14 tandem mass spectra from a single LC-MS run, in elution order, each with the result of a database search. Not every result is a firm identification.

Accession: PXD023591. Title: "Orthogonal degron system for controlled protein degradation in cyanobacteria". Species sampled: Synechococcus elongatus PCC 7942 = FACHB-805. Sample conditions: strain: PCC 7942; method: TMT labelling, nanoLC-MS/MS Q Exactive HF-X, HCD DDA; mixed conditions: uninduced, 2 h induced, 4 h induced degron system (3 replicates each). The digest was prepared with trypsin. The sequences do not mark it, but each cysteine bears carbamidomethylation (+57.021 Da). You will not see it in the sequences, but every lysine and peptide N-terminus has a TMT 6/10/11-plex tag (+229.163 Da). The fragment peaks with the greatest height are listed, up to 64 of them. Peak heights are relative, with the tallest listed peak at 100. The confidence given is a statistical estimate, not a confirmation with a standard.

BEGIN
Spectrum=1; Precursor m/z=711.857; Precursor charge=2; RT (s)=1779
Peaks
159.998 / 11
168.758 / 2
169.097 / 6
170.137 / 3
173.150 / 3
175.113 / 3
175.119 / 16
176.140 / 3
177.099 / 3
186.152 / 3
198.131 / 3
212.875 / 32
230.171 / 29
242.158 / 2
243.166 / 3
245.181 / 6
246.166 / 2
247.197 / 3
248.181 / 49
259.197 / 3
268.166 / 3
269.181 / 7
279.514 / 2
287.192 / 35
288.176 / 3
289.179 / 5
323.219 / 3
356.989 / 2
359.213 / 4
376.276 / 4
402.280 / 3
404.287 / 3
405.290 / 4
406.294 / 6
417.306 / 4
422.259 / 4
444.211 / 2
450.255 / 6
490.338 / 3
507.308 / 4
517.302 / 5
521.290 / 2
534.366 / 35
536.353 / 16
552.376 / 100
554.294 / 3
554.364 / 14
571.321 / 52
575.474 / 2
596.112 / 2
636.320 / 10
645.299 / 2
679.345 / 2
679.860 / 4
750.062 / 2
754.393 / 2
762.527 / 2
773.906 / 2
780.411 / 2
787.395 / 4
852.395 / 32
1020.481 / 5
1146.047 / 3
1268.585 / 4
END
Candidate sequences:
#1 GYADTDPAVER: 0.99
Monoisotopic mass: 1421.6990 Da
Cleavages seen: 7 of 10
Labelled peaks: 175.119 (y1); 230.171 (whole tag); 259.197 (a1); 268.166 (internal-PAV); 287.192 (b1); 422.259 (a2); 450.255 (b2); 521.290 (b3); 554.294 (y5-NH3); 571.321 (y5); 636.320 (b4); 787.395 (y7); 852.395 (b6); 1020.481 (b8)

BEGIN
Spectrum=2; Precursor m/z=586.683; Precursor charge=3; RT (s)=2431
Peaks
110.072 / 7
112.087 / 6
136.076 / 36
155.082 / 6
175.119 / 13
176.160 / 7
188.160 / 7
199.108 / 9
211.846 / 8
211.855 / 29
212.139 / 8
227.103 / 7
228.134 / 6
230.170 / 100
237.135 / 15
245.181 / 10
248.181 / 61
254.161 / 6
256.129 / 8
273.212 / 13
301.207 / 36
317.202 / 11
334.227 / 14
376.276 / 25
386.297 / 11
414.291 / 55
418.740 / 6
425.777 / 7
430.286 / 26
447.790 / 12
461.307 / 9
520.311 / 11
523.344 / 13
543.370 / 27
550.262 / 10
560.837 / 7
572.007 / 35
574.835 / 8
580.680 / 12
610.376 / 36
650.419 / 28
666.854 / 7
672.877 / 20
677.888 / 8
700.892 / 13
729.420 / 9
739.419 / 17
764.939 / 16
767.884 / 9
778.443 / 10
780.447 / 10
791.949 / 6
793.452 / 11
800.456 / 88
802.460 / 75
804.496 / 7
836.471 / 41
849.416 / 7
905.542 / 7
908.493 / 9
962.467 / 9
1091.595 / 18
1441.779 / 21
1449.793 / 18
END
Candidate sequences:
#1 AIPRPGTPESFK: 0.99
Monoisotopic mass: 1757.0241 Da
Cleavages seen: 8 of 11
Labelled peaks: 112.087 (immonium R-NH3); 230.170 (whole tag); 256.129 (internal-PGT); 273.212 (a1); 301.207 (b1); 334.227 (b4 2+); 376.276 (y1); 386.297 (a2); 414.291 (b2); 418.740 (y5 2+); 523.344 (y2); 574.835 (b9 2+); 580.680 (precursor-H2O 3+); 610.376 (y3); 650.419 (b4-NH3); 672.877 (y10 2+); 729.420 (y11 2+); 739.419 (y4); 804.496 (b6-NH3); 836.471 (y5); 905.542 (b7-NH3); 1091.595 (y8)

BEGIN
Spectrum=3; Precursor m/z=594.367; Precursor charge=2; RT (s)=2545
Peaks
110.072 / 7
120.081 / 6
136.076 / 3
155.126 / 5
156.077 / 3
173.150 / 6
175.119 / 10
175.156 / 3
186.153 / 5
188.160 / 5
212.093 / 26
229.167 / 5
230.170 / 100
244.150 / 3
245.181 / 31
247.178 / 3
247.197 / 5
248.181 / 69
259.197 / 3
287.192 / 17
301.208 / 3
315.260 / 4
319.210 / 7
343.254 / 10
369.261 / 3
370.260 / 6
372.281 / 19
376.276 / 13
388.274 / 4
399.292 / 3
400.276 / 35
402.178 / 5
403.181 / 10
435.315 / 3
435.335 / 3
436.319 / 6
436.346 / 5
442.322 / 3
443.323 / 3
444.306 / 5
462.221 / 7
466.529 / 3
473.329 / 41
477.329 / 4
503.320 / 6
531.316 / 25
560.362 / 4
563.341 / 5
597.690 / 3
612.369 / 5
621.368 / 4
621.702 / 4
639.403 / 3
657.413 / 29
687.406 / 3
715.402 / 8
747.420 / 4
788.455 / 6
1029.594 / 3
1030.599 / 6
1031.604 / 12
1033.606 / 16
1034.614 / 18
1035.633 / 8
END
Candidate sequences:
#1 GLMPSPK: 0.99
Monoisotopic mass: 1186.7150 Da
Cleavages seen: 6 of 6
Labelled peaks: 230.170 (whole tag); 259.197 (a1); 287.192 (b1); 372.281 (a2); 376.276 (y1); 400.276 (b2); 473.329 (y2); 503.320 (a3); 531.316 (b3); 560.362 (y3); 639.403 (y4-H2O); 657.413 (y4); 687.406 (a5); 715.402 (b5); 788.455 (y5)

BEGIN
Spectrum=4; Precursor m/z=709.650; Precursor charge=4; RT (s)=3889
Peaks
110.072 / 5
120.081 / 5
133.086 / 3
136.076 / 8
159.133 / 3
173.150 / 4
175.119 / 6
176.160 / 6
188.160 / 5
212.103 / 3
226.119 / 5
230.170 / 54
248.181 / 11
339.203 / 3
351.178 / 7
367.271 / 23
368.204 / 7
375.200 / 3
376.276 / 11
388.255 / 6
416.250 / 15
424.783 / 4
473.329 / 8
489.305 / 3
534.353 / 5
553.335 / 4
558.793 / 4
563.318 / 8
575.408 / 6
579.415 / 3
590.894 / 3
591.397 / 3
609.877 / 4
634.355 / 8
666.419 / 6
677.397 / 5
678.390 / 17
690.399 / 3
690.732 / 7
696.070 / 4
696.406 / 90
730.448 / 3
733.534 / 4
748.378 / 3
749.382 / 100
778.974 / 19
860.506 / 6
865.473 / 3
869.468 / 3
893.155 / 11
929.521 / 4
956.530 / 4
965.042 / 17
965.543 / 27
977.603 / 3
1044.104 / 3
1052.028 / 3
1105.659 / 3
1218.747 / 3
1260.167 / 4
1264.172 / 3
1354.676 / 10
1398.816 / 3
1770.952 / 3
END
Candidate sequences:
#1 WFADPNRYPQLLQEDKK: 0.99
Monoisotopic mass: 2834.5688 Da
Cleavages seen: 14 of 16
Labelled peaks: 120.081 (immonium F); 136.076 (immonium Y); 212.103 (internal-PN); 226.119 (internal-PQ); 230.170 (whole tag); 339.203 (internal-PQL); 367.271 (y2 2+); 368.204 (internal-PNR); 376.276 (y1); 388.255 (a1); 416.250 (b1); 424.783 (y3 2+); 489.305 (y4 2+); 553.335 (y5 2+); 558.793 (b7 2+); 563.318 (b2); 609.877 (y6 2+); 634.355 (b3); 666.419 (y7 2+); 696.406 (y13 3+); 730.448 (y8 2+); 733.534 (y2); 749.382 (b4); 778.974 (y9 2+); 860.506 (y10 2+); 977.603 (y4); 1044.104 (y13 2+); 1052.028 (b15 2+); 1105.659 (y5); 1218.747 (y6)

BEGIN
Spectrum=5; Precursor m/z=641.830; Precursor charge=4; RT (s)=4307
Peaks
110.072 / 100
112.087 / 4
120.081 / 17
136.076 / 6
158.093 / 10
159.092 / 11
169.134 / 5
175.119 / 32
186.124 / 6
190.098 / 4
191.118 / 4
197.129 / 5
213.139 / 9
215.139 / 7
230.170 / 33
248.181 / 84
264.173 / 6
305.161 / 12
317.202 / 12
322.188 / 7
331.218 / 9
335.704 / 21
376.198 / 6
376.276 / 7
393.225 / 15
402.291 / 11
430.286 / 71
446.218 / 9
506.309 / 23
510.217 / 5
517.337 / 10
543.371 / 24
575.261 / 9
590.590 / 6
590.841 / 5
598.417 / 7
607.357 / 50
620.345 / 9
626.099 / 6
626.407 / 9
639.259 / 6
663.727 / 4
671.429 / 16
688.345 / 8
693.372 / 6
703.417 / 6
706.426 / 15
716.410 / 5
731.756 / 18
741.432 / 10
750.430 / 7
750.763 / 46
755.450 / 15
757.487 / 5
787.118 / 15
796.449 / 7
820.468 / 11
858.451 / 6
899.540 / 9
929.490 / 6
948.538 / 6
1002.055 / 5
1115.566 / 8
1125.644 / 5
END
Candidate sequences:
#1 TVLQIDPDHHWAAVLEM(ox)GMR: 0.50
#2 TVLQIDPDHHWAAVLEMGM(ox)R: 0.40
Labelled peaks under the best match: 110.072 (immonium H); 112.087 (immonium R-NH3); 158.093 (y1-NH3); 159.092 (immonium W); 175.119 (y1); 230.170 (whole tag); 331.218 (b1); 402.291 (a2); 430.286 (b2); 446.218 (y4-CH4SO); 510.217 (y4); 543.371 (b3); 575.261 (y5-CH4SO); 639.259 (y5); 671.429 (b4); 688.345 (y6-CH4SO); 693.372 (b10 2+); 858.451 (y8-CH4SO); 899.540 (b6); 929.490 (y9-CH4SO); 1115.566 (y10-CH4SO)

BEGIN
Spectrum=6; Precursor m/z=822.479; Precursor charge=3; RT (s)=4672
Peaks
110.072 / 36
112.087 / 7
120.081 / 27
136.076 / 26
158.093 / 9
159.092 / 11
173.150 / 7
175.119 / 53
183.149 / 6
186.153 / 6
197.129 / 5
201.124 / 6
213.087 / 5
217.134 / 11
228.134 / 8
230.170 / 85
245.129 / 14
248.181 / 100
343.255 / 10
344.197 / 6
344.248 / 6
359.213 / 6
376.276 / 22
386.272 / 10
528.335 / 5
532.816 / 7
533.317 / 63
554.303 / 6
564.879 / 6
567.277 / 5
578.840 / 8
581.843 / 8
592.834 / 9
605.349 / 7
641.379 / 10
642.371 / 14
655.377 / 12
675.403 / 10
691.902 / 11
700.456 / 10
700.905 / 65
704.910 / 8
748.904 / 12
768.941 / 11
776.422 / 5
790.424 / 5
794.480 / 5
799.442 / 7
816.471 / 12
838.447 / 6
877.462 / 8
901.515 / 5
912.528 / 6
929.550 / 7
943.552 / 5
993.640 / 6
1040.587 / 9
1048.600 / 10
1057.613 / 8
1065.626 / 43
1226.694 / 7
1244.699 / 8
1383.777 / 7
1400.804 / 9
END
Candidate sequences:
#1 RLPGPSLDPFVQIASEVVRR: 0.90
Monoisotopic mass: 2464.4117 Da
Cleavages seen: 8 of 19
Labelled peaks: 112.087 (immonium R-NH3); 120.081 (immonium F); 158.093 (y1-NH3); 175.119 (y1); 201.124 (internal-SL); 213.087 (internal-DP); 217.134 (internal-PF-CO); 228.134 (internal-VQ); 230.170 (whole tag); 245.129 (internal-PF); 344.197 (internal-PFV); 386.272 (b1); 533.317 (b8 2+); 567.277 (internal-PGPSLD); 578.840 (y10 2+); 581.843 (b9 2+); 641.379 (y5-NH3); 655.377 (b10 2+); 691.902 (y12-H2O 2+); 700.905 (y12 2+); 704.910 (b11 2+); 768.941 (b12 2+); 799.442 (y7-NH3); 816.471 (y7); 912.528 (y8-NH3); 929.550 (y8); 1040.587 (y19 2+); 1048.600 (b8-NH3); 1057.613 (y9); 1065.626 (b8); 1383.777 (y12-NH3); 1400.804 (y12)

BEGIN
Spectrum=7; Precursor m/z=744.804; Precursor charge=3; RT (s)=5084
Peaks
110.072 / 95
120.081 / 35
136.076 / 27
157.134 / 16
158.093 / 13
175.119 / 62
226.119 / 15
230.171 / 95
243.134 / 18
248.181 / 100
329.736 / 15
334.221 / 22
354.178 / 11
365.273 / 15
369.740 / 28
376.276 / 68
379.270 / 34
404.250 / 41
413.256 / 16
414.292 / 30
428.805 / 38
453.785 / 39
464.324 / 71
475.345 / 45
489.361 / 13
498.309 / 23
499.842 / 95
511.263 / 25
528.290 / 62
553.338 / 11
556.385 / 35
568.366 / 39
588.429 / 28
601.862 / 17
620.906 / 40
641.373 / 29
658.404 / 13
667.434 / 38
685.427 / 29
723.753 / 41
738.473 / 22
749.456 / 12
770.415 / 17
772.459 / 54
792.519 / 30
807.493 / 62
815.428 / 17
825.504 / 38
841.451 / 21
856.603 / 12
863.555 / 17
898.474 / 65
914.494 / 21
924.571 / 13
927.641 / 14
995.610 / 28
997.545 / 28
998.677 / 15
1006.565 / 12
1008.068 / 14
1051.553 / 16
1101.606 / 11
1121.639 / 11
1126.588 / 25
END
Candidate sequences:
#1 KAVVAALEEAGFLVK: 0.99
Monoisotopic mass: 2231.3862 Da
Cleavages seen: 13 of 14
Labelled peaks: 120.081 (immonium F); 230.171 (whole tag); 329.736 (b2 2+); 376.276 (y1); 379.270 (b3 2+); 428.805 (b4 2+); 464.324 (b5 2+); 475.345 (y2); 499.842 (b6 2+); 556.385 (b7 2+); 588.429 (y3); 620.906 (b8 2+); 685.427 (b9 2+); 749.456 (b11 2+); 792.519 (y5); 856.603 (b4); 863.555 (y6); 927.641 (b5); 998.677 (b6); 1121.639 (y8)
Likely interfering peptide: ALPGVASVAIEVGAEIPQQR, 3+, precursor 745.43. Ions: 175.119 (y1); 414.292 (b2); 528.290 (y4); 568.366 (b4); 641.373 (y5); 667.434 (b5); 738.473 (b6); 770.415 (y6); 825.504 (b7); 841.451 (y7); 898.474 (y8); 924.571 (b8); 995.610 (b9); 997.545 (y9); 1126.588 (y10)

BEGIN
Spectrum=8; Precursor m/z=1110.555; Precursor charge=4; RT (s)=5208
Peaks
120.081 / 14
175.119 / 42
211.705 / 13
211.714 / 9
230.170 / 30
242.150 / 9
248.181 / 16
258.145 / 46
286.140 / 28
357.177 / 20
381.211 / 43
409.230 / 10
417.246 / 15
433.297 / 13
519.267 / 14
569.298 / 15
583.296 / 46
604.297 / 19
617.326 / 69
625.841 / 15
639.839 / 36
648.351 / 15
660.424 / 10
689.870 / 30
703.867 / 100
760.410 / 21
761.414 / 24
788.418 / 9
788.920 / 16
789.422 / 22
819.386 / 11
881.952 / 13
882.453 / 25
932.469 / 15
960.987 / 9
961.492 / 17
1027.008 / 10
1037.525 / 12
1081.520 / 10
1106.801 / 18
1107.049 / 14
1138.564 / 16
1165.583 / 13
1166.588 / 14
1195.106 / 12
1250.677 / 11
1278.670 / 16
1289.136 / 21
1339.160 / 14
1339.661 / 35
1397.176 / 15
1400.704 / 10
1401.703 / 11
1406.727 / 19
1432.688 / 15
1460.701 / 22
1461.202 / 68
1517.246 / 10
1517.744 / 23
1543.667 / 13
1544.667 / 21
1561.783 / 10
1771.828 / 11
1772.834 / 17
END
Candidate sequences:
#1 YRPDFEQLQIGADTGMLLFSRPCNPTGNVISDAELER: 0.90
Monoisotopic mass: 4438.1889 Da
Cleavages seen: 17 of 36
Labelled peaks: 120.081 (immonium F); 175.119 (y1); 230.170 (whole tag); 242.150 (internal-QL); 357.177 (internal-IGAD); 381.211 (b4 2+); 417.246 (y3); 519.267 (b6 2+); 583.296 (b7 2+); 617.326 (y5); 639.839 (b8 2+); 703.867 (b9 2+); 760.410 (b10 2+); 761.414 (b4); 788.920 (b11 2+); 789.422 (b11 2+ 13C); 819.386 (y7); 881.952 (b13 2+); 882.453 (b13 2+ 13C); 932.469 (y8); 960.987 (b15 2+); 961.492 (b15 2+ 13C); 1037.525 (b6); 1081.520 (y19 2+); 1165.583 (b7); 1166.588 (b7 13C); 1250.677 (a8); 1278.670 (b8); 1339.160 (y24 2+); 1339.661 (y24 2+ 13C); 1400.704 (y13); 1401.703 (y13 13C); 1406.727 (b9); 1460.701 (y27 2+); 1461.202 (y27 2+ 13C); 1517.246 (y28 2+); 1517.744 (y28 2+ 13C); 1771.828 (y16); 1772.834 (y16 13C)

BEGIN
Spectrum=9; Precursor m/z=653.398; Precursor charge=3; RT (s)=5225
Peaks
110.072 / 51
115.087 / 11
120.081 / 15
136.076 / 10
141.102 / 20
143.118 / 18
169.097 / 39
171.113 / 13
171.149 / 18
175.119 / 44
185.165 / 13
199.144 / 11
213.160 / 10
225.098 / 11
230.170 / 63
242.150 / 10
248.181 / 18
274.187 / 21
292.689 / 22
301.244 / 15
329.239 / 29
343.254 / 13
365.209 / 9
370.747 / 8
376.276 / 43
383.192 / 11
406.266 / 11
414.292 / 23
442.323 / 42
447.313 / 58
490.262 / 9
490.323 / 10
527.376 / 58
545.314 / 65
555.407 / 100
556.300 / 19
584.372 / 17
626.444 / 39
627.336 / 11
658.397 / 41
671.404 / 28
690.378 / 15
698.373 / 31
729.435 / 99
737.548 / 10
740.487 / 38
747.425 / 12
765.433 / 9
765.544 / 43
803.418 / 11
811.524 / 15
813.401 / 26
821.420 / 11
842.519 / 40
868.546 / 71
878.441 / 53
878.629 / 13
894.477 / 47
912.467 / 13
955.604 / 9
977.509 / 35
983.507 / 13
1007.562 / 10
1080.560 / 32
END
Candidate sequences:
#1 VLLPLLPAVDAAPFHR: 0.99
Monoisotopic mass: 1957.1716 Da
Cleavages seen: 12 of 15
Labelled peaks: 110.072 (immonium H); 120.081 (immonium F); 175.119 (y1); 230.170 (whole tag); 301.244 (a1); 329.239 (b1); 383.192 (internal-PAVD); 442.323 (b2); 555.407 (b3); 556.300 (y4); 627.336 (y5); 698.373 (y6); 737.548 (a5); 765.544 (b5); 813.401 (y7); 878.629 (b6); 912.467 (y8); 983.507 (y9); 1080.560 (y10)
Likely interfering peptide: IALVNAGIVGMTVSEVR, 3+, precursor 653.38. Ions: 274.187 (y2); 414.292 (b2); 490.262 (y4); 527.376 (b3); 626.444 (b4); 690.378 (y6); 740.487 (b5); 811.524 (b6); 821.420 (y7); 868.546 (b7); 878.441 (y8); 977.509 (y9)

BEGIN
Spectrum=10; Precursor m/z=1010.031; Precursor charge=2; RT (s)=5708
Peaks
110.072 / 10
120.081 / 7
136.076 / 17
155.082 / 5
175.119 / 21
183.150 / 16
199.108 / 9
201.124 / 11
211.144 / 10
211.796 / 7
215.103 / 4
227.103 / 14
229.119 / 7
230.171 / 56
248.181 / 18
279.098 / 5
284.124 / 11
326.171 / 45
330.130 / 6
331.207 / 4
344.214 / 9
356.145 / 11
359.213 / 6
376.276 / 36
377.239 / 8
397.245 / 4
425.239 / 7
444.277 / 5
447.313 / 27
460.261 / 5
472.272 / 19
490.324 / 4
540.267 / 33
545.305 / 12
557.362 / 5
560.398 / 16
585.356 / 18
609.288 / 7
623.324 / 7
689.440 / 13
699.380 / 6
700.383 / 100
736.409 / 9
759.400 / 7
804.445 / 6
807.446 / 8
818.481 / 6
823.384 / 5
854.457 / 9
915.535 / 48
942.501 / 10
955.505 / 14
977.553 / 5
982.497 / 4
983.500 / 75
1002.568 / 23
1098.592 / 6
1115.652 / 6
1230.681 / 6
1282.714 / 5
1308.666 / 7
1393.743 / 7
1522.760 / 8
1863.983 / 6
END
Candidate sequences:
#1 FLENAIEVDVDALADR: 0.90
Monoisotopic mass: 2018.0523 Da
Cleavages seen: 6 of 15
Labelled peaks: 120.081 (immonium F); 175.119 (y1); 230.171 (whole tag); 377.239 (b1); 490.324 (b2); 545.305 (y5); 759.400 (y7); 804.445 (b5)
Likely interfering peptide: NQIDPGEPLDVDIYDLSPEELAK, 3+, precursor 1010.20. Ions: 376.276 (y1); 447.313 (y2); 472.272 (b2); 560.398 (y3); 585.356 (b3); 689.440 (y4); 700.383 (b4); 818.481 (y5); 854.457 (b6); 915.535 (y6); 983.500 (b7); 1002.568 (y7); 1115.652 (y8); 1230.681 (y9); 1308.666 (b10); 1393.743 (y10); 1522.760 (b12)

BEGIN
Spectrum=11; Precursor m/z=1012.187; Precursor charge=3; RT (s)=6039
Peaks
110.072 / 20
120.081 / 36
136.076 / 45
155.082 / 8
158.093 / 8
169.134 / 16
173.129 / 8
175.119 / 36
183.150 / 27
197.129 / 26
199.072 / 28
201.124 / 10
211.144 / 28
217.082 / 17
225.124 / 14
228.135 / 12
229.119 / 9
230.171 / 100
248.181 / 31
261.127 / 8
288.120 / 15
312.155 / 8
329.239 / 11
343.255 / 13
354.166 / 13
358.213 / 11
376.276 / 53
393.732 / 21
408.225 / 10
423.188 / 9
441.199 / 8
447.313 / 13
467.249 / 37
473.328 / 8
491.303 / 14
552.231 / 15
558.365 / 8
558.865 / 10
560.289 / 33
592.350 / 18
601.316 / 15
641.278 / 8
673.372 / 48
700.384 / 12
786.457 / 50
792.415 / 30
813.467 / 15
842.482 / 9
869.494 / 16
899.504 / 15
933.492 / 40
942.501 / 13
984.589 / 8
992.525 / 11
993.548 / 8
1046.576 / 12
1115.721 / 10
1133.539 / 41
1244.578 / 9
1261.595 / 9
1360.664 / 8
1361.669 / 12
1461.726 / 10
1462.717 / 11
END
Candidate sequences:
#1 ASGDILM(ox)ILDADLTVQPEDLGHFYR: 0.90
Monoisotopic mass: 3033.5320 Da
Cleavages seen: 11 of 24
Labelled peaks: 110.072 (immonium H); 120.081 (immonium F); 136.076 (immonium Y); 158.093 (y1-NH3); 175.119 (y1); 230.171 (whole tag); 560.289 (b4); 673.372 (b5); 786.457 (b6); 792.415 (y6); 869.494 (b7-CH4SO); 933.492 (b7); 1046.576 (b8); 1133.539 (y9); 1244.578 (y10-NH3); 1261.595 (y10); 1360.664 (y11); 1361.669 (y11 13C); 1461.726 (y12)

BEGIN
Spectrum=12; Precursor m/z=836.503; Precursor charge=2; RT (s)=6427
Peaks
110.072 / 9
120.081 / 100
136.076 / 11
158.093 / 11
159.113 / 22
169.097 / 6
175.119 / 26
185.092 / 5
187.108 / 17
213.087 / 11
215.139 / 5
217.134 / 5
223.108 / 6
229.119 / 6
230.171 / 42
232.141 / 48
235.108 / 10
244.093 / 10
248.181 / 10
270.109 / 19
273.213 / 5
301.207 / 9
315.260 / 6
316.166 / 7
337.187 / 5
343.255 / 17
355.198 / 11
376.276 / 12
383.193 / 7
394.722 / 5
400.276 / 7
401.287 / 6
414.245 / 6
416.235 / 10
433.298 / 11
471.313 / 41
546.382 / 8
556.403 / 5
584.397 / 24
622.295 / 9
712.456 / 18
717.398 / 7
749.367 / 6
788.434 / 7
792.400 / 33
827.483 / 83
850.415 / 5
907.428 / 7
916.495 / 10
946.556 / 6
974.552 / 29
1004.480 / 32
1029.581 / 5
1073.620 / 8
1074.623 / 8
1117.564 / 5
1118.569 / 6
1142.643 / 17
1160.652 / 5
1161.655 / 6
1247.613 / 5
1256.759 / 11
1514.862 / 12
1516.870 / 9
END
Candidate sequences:
#1 ADSTLAQLLEILR: 0.90
Monoisotopic mass: 1670.9770 Da
Cleavages seen: 8 of 12
Labelled peaks: 158.093 (y1-NH3); 175.119 (y1); 230.171 (whole tag); 273.213 (a1); 301.207 (b1); 401.287 (y3); 416.235 (b2); 717.398 (b5); 788.434 (b6); 827.483 (precursor-H2O 2+); 916.495 (b7); 1029.581 (b8); 1256.759 (y11)

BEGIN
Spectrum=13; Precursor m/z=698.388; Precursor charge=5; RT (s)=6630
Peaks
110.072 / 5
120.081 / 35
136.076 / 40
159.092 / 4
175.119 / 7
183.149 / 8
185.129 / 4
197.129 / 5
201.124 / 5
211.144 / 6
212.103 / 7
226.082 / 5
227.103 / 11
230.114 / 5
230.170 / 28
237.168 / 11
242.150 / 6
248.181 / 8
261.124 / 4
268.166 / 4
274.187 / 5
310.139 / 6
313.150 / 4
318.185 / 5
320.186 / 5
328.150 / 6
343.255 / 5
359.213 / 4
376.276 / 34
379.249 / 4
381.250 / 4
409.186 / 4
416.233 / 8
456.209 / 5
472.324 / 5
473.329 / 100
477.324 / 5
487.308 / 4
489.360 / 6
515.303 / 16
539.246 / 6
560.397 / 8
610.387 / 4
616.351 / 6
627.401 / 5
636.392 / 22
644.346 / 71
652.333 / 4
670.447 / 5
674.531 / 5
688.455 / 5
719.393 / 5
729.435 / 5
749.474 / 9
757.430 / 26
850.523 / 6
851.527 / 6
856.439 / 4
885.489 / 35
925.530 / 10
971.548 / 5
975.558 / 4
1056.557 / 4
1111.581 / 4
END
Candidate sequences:
#1 EGVEIQPETQTLASITYQNFFLLYPK: 0.90
Monoisotopic mass: 3486.8692 Da
Cleavages seen: 11 of 25
Labelled peaks: 120.081 (immonium F); 136.076 (immonium Y); 185.129 (internal-LA); 201.124 (internal-SI); 212.103 (internal-TQ-H2O); 227.103 (internal-PE); 230.114 (internal-TQ); 230.170 (whole tag); 237.168 (y2 2+); 242.150 (internal-IQ); 261.124 (internal-YP); 310.139 (internal-PET-H2O); 328.150 (internal-PET); 359.213 (b1); 376.276 (y1); 409.186 (internal-NFF); 416.233 (b2); 456.209 (internal-QPET); 473.329 (y2); 487.308 (a3); 515.303 (b3); 616.351 (a4); 636.392 (y3); 644.346 (b4); 729.435 (a5); 749.474 (y4); 757.430 (b5); 885.489 (b6); 1111.581 (b8)

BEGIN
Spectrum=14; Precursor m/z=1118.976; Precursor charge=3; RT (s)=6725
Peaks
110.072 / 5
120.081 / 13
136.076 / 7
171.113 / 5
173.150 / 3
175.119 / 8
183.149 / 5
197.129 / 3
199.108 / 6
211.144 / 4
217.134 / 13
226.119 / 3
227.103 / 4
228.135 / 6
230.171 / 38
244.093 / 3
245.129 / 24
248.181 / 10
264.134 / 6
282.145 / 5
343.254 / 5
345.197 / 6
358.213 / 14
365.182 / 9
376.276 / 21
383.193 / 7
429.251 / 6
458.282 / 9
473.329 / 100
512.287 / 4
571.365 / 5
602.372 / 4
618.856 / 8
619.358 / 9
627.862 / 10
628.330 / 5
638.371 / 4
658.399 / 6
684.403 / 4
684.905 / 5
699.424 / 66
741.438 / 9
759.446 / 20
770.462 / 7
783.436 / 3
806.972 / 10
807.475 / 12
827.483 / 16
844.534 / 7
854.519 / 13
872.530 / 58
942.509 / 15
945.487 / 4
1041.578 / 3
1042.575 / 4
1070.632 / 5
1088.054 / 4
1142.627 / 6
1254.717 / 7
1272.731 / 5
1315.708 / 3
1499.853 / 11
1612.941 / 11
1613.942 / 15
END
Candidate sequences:
#1 IDLSTLPTTTINLPFIATATVDGAPEPK: 0.90
Monoisotopic mass: 3353.8740 Da
Cleavages seen: 19 of 27
Labelled peaks: 120.081 (immonium F); 171.113 (internal-PT-CO); 183.149 (internal-LP-CO); 199.108 (internal-PT); 211.144 (internal-LP); 217.134 (internal-PF-CO); 226.119 (internal-GAP); 227.103 (internal-PE); 228.135 (internal-IN); 230.171 (whole tag); 244.093 (internal-DGA); 245.129 (internal-PF); 343.254 (b1); 358.213 (internal-LPF); 376.276 (y1); 429.251 (internal-PFIA); 458.282 (b2); 473.329 (y2); 512.287 (y8-H2O 2+); 571.365 (b3); 602.372 (y3); 628.330 (internal-PTTTIN); 658.399 (b4); 699.424 (y4); 741.438 (b5-H2O); 759.446 (b5); 770.462 (y5); 827.483 (y6); 844.534 (a6); 854.519 (b6-H2O); 872.530 (b6); 942.509 (y7); 1041.578 (y8); 1042.575 (y8 13C); 1070.632 (b8); 1142.627 (y9); 1254.717 (b10-H2O); 1272.731 (b10); 1499.853 (b12); 1612.941 (b13); 1613.942 (b13 13C)